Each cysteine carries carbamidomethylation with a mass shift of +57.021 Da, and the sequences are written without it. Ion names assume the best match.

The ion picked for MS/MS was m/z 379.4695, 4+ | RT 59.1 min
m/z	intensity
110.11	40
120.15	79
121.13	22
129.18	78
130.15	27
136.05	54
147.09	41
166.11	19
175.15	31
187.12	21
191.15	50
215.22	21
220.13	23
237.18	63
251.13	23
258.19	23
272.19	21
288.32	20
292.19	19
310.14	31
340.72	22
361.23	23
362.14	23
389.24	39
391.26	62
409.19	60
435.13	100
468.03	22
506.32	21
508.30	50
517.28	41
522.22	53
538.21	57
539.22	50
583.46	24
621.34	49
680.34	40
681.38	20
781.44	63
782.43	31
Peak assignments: y1 +K at 147.09, y3 +IE at 389.24, y4 +K at 517.28, y5 +Y at 680.34, y5++ at 340.72, y6 +T at 781.44, y6++ at 391.26, y10++ at 583.46, y11+++ +H at 435.13, y12+++ +V at 468.03, b5 at 522.22, b6 +V at 621.34, y2-H2O at 258.19, immonium H at 110.11, immonium Y at 136.05, y5 isotope at 681.38, y6 isotope at 782.43
Top hit: IVHGDVLTYKIEK
How sure: firm
Mods: none
Chemical formula: C70H115N17O20
Calculated mass: 1513.8504 Da
Precursor mass error: -1.0 ppm
Explained intensity: 47%
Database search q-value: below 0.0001
Protein's organism: Mus musculus
Measured neutral mass: 1513.849 Da

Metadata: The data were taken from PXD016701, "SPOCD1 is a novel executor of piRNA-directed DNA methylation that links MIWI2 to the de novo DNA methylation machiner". Material from Mus musculus was analysed. Experimental condition: material: foetal testis; time: embryonic day 16.5; genotype: wild type; treatment: benzonase; extract: anti-HA immunoprecipitation. The protein sample was treated with trypsin for digestion. Instrument: Orbitrap Fusion Lumos, HCD. The fragment scans are low resolution (about ±0.5 m/z).